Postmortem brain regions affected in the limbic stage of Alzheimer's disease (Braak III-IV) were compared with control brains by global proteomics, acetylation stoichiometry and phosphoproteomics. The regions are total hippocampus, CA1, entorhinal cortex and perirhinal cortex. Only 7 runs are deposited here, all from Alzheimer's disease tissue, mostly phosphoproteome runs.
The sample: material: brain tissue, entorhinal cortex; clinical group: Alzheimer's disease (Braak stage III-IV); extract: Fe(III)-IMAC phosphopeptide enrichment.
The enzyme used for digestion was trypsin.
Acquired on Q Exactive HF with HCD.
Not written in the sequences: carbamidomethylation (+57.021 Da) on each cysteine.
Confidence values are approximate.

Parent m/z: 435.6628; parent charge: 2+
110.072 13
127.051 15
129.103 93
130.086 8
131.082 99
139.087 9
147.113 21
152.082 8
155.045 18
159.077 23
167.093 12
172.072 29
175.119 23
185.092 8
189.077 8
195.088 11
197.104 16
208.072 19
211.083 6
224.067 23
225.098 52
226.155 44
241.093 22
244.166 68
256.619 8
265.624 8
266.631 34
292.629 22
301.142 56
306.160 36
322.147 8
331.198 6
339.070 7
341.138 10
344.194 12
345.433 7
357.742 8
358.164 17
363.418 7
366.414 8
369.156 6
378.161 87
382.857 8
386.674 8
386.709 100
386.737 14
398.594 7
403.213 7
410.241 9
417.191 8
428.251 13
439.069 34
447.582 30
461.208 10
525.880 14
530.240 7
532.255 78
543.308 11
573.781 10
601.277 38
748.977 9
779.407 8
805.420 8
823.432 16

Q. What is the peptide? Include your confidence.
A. GNS[Phospho]PEMR
Estimated confidence: secure
Close rivals: -

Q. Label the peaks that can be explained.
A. y1 (175.119); y2 (306.160); y4 (532.255); y4^2+ (266.631); b2 (172.072); b3 (339.070); y3-H2O (417.191); y5-H3PO4 (601.277); y5-H3PO4^2+ (301.142); y6-H3PO4^2+ (358.164); b2-NH3 (155.045); b3-H3PO4 (241.093); prec-H3PO4^2+ (386.674)